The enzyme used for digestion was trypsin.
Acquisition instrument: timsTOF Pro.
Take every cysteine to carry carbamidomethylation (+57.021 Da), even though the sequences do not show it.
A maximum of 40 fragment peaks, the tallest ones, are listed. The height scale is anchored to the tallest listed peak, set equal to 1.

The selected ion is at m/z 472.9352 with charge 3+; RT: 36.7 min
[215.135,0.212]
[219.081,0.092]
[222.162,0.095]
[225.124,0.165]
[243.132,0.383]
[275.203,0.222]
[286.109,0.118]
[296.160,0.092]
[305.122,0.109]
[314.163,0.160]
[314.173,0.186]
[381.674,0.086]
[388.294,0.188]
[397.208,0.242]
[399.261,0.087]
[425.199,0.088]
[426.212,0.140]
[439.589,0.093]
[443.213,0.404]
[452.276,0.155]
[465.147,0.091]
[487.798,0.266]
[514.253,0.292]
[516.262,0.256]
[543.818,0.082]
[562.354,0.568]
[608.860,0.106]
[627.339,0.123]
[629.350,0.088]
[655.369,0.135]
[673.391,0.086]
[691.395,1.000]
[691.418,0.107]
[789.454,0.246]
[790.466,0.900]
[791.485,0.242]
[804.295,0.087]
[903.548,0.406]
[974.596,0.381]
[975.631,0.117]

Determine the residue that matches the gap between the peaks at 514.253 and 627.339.
The difference is 113.086, which corresponds to leucine or isoleucine (L/I), residue mass 113.084.

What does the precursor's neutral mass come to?
1415.784 Da; that is (m/z − 1.00728) times 3.

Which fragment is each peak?
275.20 y2
388.29 y3
562.35 y5
691.40 y6
790.47 y7
903.55 y8
452.28 y8²⁺
974.60 y9
487.80 y9²⁺
608.86 y11²⁺
673.39 y12²⁺
314.17 b3
443.21 b4
514.25 b5
627.34 b6
296.16 b3-H2O
425.20 b4-H2O
225.12 internal EL-H2O
243.13 internal EL

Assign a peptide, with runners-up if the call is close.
{"AELEAIVESSLKK": 0.99}

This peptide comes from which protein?
Phosphate import ATP-binding protein PstB (pstB, B8GYG4), residues 141 to 153.

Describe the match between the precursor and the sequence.
We calculate m/z 472.9363, so the error is -2.4 ppm.

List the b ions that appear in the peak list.
b3, b4, b5 and b6.